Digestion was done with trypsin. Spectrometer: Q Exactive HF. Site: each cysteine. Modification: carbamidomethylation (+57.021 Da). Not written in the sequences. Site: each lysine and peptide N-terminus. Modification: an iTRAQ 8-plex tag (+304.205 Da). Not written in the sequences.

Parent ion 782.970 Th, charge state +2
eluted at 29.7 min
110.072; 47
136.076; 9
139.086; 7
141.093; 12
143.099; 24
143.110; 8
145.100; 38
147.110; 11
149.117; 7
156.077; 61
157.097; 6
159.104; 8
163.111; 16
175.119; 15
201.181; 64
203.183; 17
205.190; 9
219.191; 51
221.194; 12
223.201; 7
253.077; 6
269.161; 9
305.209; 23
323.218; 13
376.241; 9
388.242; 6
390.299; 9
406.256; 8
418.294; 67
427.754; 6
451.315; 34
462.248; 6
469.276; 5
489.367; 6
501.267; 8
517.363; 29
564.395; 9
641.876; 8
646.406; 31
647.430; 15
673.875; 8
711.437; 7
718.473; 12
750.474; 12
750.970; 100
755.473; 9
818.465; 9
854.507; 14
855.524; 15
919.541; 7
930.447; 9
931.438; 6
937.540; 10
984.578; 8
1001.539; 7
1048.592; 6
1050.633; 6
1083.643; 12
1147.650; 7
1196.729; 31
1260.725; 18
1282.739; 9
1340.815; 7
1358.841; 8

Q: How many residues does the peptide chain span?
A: Its length is 8 residues.

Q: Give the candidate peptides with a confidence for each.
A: LVEHAM[Oxidation]IK (prob. 0.98)

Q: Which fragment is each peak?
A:
* 750.970 = p-CH4SO++
* 418.294 = b1
* 110.072 = Imm-H
* 451.315 = y1
* 646.406 = b3
* 517.363 = b2
* 854.507 = b5
* 718.473 = y4-CH4SO
* 1083.643 = y7-CH4SO
* 937.540 = b6-CH4SO
* 564.395 = y2
* 390.299 = a1
* 501.267 = b6++
* 984.578 = y6-CH4SO
* 1147.650 = y7
* 1001.539 = b6
* 919.541 = y5
* 711.437 = y3
* 427.754 = b5++
* 489.367 = a2
* 1048.592 = y6